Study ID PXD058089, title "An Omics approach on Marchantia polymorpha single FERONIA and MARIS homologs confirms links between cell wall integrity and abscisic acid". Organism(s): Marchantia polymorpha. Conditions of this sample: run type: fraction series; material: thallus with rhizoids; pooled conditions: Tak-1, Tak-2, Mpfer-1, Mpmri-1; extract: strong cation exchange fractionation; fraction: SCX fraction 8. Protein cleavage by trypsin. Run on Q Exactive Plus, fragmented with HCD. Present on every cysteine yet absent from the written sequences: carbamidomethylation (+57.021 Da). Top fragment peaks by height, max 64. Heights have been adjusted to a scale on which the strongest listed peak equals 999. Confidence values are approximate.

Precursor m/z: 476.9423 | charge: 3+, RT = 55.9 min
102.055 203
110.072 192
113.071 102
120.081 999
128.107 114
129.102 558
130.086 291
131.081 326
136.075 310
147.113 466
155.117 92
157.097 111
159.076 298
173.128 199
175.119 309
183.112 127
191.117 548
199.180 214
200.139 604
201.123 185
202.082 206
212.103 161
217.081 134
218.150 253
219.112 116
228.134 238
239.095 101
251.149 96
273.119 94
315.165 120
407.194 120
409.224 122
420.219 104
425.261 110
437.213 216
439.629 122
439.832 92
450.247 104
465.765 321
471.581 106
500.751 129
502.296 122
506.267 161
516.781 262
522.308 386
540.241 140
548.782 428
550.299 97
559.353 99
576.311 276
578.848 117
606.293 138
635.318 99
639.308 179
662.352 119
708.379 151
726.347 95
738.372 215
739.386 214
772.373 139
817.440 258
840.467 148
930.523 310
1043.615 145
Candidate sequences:
#1 ASNILLNDKLEAK (weak, 60%)
#2 SANILLDEKLNAK (weak, 40%)
Observed mass: 1427.805 Da
Peaks accounted for (top candidate): y(1) = 147.11, y(2) = 218.15, y(7) = 817.44, y(7)++ = 409.22, y(8) = 930.52, y(8)++ = 465.77, y(9) = 1043.62, y(9)++ = 522.31, y(10)++ = 578.85, b(2) = 159.08, b(3) = 273.12, y(1)-H2O = 129.10, y(1)-NH3 = 130.09, y(2)-H2O = 200.14, y(2)-NH3 = 201.12, a(2) = 131.08, int. SNI = 315.17, imm(E) = 102.06